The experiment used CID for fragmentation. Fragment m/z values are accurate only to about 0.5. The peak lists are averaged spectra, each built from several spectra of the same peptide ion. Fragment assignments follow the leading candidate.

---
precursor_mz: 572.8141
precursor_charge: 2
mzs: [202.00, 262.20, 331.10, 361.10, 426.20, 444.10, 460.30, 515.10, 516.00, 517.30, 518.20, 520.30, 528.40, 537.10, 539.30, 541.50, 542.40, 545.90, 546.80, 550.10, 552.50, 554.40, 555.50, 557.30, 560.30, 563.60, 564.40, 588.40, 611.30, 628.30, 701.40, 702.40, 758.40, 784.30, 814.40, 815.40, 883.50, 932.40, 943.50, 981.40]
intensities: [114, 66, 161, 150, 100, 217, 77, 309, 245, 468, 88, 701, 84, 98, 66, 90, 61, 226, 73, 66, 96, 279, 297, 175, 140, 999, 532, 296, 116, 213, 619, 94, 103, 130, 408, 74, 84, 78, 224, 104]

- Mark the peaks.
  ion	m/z
y2 +DK	262.20
y3 +V	361.10
y4 +V	460.30
y5 +G	517.30
y6 +A	588.40
y7 +I	701.40
y8 +I	814.40
y9 +E	943.50
b2 +NS	202.00
b3 +E	331.10
b4 +I	444.10
b5 +I	557.30
b6 +A	628.30
b8 +GV	784.30
b9 +V	883.50
b4-H2O	426.20
b5-H2O	539.30
b6-NH3	611.30
b10-NH3	981.40
prec-H2O++	563.60
y5 iso1	518.20
y7 iso1	702.40
y8 iso1	815.40

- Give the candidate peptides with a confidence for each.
  NSEIIAGVVDK (high)